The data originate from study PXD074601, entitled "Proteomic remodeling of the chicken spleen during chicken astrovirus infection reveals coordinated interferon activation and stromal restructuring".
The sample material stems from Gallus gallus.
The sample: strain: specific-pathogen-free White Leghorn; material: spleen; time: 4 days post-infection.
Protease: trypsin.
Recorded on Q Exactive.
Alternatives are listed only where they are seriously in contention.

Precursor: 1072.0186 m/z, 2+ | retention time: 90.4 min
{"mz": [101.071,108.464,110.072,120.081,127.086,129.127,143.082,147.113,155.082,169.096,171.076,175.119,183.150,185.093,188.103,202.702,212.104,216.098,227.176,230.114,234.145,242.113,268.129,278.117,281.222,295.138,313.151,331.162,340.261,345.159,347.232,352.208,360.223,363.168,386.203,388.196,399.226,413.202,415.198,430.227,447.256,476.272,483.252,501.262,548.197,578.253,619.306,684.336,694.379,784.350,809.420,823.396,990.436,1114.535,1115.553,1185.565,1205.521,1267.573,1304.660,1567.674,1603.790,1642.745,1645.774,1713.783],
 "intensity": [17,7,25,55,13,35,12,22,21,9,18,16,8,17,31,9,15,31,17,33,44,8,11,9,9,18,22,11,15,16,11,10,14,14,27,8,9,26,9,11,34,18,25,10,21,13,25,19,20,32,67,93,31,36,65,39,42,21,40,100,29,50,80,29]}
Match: QTTVANSQQAYQEAFEISK (0.99)
PTMs: none; Molecular formula: C92H143N25O34; Calculated monoisotopic mass: 2142.0229 Da; Error: -0.1 ppm; Intensity explained: 33%; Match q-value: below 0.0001; Protein match: 14-3-3 protein beta/alpha (YWHAB, Q5ZLQ6); Protein positions: 139-157; Protein's organism: Gallus gallus; Observed mass: 2142.023 Da; Order not fixed by the main ion series: Q1-T2, N6-Q9, Y11-E13, A14-F15
Peak annotations: 101.07 a1; 120.08 imm(F); 147.11 y1; 212.10 b2-H2O; 230.11 b2; 234.15 y2; 313.15 b3-H2O; 331.16 b3; 347.23 y3; 363.17 internal QAY; 386.20 internal TVAN; 413.20 b4-NH3; 430.23 b4; 476.27 y4; 483.25 b5-H2O; 501.26 b5; 684.34 b7-H2O; 694.38 y6; 1114.54 y9; 1185.57 y10; 1642.75 y14; 1713.78 y15